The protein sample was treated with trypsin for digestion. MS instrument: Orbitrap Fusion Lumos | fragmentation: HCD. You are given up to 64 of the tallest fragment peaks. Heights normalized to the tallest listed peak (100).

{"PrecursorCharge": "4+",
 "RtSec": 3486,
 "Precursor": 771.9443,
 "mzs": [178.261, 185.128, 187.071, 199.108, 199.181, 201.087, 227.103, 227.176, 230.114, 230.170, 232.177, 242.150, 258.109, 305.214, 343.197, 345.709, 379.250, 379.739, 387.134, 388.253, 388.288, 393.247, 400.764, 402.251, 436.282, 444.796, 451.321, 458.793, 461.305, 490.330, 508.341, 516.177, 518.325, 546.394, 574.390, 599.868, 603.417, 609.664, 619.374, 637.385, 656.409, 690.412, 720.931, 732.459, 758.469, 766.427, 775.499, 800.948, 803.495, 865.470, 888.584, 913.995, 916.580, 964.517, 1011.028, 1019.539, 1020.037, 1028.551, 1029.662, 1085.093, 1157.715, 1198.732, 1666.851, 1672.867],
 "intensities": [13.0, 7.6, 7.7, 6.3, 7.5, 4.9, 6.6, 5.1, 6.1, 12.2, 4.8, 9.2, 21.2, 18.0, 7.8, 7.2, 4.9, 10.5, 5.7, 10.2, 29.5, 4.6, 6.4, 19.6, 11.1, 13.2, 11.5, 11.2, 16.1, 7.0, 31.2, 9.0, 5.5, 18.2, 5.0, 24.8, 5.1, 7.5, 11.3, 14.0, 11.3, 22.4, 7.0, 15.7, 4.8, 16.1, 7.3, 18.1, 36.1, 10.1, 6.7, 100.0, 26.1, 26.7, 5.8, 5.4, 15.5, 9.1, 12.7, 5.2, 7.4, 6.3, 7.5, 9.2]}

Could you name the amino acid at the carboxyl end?
K, lysine.

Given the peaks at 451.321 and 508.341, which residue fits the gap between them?
gap=57.020; residue=glycine (G); residue mass=57.021

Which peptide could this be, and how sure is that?
LK[TMTpro]GEALLQTPEC[Carbamidomethyl]EIK[TMTpro]EEGK[TMTpro] (99%)

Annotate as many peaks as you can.
185.128 = internal AL, 187.071 = internal GE, 199.108 = internal TP, 199.181 = internal LL-CO, 201.087 = internal EA, 227.103 = internal PE, 227.176 = internal LL, 230.114 = internal QT, 242.150 = internal LQ, 258.109 = internal GEA, 305.214 = intact tag, 343.197 = internal LQT, 387.134 = internal PEC[Carbamidomethyl], 393.247 = b5-H2O(2+), 402.251 = b5(2+), 451.321 = y1, 458.793 = b6(2+), 490.330 = y2-H2O, 508.341 = y2, 516.177 = internal PEC[Carbamidomethyl]E, 546.394 = b2, 599.868 = y5(2+), 603.417 = b3, 609.664 = y10(3+), 619.374 = y3-H2O, 637.385 = y3, 656.409 = y6(2+), 690.412 = internal K[TMTpro]GEA, 720.931 = y7(2+), 732.459 = b4, 766.427 = y4, 775.499 = a5, 800.948 = y8(2+), 803.495 = b5, 865.470 = y9(2+), 888.584 = a6, 913.995 = y10(2+), 916.580 = b6, 964.517 = y11(2+), 1019.539 = y12-H2O(2+), 1020.037 = y12-NH3(2+), 1028.551 = y12(2+), 1029.662 = b7, 1085.093 = y13(2+), 1157.715 = b8, 1198.732 = y5

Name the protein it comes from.
Titin (Ttn, A2ASS6), residues 13930 to 13948.